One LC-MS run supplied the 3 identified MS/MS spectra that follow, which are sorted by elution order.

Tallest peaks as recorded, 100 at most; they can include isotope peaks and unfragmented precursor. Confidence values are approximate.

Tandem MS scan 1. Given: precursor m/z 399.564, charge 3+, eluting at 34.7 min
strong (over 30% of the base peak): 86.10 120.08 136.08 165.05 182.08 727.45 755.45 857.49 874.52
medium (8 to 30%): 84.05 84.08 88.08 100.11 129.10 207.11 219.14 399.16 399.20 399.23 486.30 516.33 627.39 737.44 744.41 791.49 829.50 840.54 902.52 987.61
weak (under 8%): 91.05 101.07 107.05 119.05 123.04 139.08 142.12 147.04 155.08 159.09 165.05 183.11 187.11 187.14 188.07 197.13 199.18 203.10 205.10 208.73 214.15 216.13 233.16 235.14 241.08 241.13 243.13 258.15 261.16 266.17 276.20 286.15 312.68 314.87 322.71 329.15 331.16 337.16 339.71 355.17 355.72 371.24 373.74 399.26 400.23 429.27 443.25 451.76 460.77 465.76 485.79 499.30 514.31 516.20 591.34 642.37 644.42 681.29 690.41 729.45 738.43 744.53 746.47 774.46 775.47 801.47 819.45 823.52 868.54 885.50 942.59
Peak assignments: 86.10 [immonium L/I] | 136.08 [immonium Y] | 120.08 [immonium F] | 755.45 [b6] | 182.08 [y1] | 727.45 [a6] | 840.54 [a7] | 737.44 [b6-H2O] | 84.08 [immonium K-NH3] | 627.39 [b5] | 84.05 [immonium Q-NH3] | 329.15 [y2] | 187.14 [a2] | 868.54 [b7] | 101.07 [immonium Q] | 514.31 [int. TRQK] | 233.16 [int. LF-CO] | 197.13 [b2-H2O] | 499.30 [b4] | 371.24 [b3] | 738.43 [b6-NH3] | 258.15 [int. TR] | 261.16 [int. LF]
First choice: ITRQKQLFY
Assignment confidence: 0.99
Other contenders: nothing close
Mods: none | Monoisotopic mass: 1195.6713 Da | Share of listed intensity explained: 51% | Bond coverage: 6 of 8 | Residues whose order the peaks leave open: I1-R3

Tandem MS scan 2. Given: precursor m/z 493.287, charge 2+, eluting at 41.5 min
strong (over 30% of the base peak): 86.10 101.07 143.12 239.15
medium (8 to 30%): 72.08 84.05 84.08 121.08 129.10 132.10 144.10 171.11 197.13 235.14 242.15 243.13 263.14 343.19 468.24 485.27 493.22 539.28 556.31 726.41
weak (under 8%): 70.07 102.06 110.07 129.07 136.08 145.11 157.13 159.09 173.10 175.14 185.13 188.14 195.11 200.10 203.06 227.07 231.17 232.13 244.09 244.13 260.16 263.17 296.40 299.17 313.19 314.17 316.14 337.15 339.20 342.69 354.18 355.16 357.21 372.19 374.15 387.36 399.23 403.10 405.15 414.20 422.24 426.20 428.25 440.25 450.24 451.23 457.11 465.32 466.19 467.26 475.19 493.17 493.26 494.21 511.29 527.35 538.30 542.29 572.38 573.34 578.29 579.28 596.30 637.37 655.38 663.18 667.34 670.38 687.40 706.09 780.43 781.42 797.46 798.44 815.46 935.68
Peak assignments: 143.12 [a2] | 86.10 [immonium L/I] | 101.07 [immonium Q] | 132.10 [y1] | 84.05 [immonium Q-NH3] | 171.11 [b2] | 263.14 [b5-NH3^2+] | 243.13 [y2-NH3] | 242.15 [y2-H2O] | 726.41 [b7] | 485.27 [int. LQDK] | 84.08 [immonium K-NH3] | 637.37 [b6-H2O] | 428.25 [int. DKLA] | 244.09 [int. QD] | 687.40 [y6] | 372.19 [int. QDK] | 655.38 [b6] | 200.10 [int. AQ] | 357.21 [int. DKL] | 299.17 [b3] | 313.19 [y3-H2O] | 260.16 [y2] | 798.44 [y7-NH3] | 244.13 [int. DK] | 414.20 [b4] | 572.38 [y5] | 815.46 [y7] | 399.23 [y7-H2O^2+] | 185.13 [int. LA] | 314.17 [y3-NH3] | 542.29 [b5] | 797.46 [y7-H2O] | 157.13 [int. LA-CO] | 670.38 [y6-NH3]
First choice: GLQDKLAQI
Assignment confidence: 0.99
Other contenders: nothing close
Mods: none | Monoisotopic mass: 984.5604 Da | Share of listed intensity explained: 54% | Bond coverage: 7 of 8 | Residues whose order the peaks leave open: G1-L2

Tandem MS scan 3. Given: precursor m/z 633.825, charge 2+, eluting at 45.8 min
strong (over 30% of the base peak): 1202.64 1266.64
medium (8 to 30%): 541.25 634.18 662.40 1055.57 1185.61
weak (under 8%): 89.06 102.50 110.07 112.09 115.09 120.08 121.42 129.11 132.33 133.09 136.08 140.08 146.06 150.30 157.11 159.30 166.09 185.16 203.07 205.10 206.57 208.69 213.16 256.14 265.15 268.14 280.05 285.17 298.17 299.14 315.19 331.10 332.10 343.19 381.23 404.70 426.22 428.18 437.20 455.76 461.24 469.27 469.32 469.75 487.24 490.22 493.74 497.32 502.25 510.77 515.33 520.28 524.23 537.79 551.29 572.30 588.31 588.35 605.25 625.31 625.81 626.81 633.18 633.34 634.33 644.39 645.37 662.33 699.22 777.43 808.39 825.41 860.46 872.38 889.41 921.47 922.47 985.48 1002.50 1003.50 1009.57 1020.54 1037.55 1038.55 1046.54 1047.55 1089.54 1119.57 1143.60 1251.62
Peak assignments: 1266.64 [precursor] | 662.40 [y5] | 541.25 [b4-CH4SO] | 605.25 [b4] | 315.19 [a2] | 825.41 [b6-CH4SO] | 1046.54 [y8-CH4SO] | 625.31 [precursor-NH3^2+] | 889.41 [b6] | 872.38 [b6-NH3] | 120.08 [immonium F] | 860.46 [y7-CH4SO] | 985.48 [b7-NH3] | 645.37 [y5-NH3] | 551.29 [b8^2+] | 166.09 [y1] | 1002.50 [b7] | 112.09 [immonium R-NH3] | 1003.50 [b7 isotope] | 625.81 [precursor-NH3^2+ isotope] | 777.43 [y6] | 265.15 [y2] | 490.22 [b3] | 426.22 [b3-CH4SO] | 343.19 [b2] | 129.11 [a1] | 1047.55 [y8-CH4SO isotope]
First choice: RWM[+15.9949]DQRLVF
Assignment confidence: 0.90
Other contenders: nothing close
Mods: oxidation on M3 | Monoisotopic mass: 1265.6339 Da | Share of listed intensity explained: 37% | Bond coverage: 6 of 8 | Residues whose order the peaks leave open: R1-W2, Q5-R6

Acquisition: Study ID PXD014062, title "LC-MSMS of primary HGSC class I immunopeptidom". The sample was taken from Homo sapiens. Tumor homogenized in CHAPS lysis buffer; MHC class I peptides immunoprecipitated with W6/32 antibody beads, dried; nano-LC C18 56-min gradient on Q Exactive HF, data-dependent top-20 MS/MS. Sample details: material: ovarian tumor tissue; clinical group: high-grade serous ovarian carcinoma; extract: MHC class I immunoprecipitated peptides (W6/32). No protease was used to prepare these peptides. MS/MS acquired on Q Exactive HF.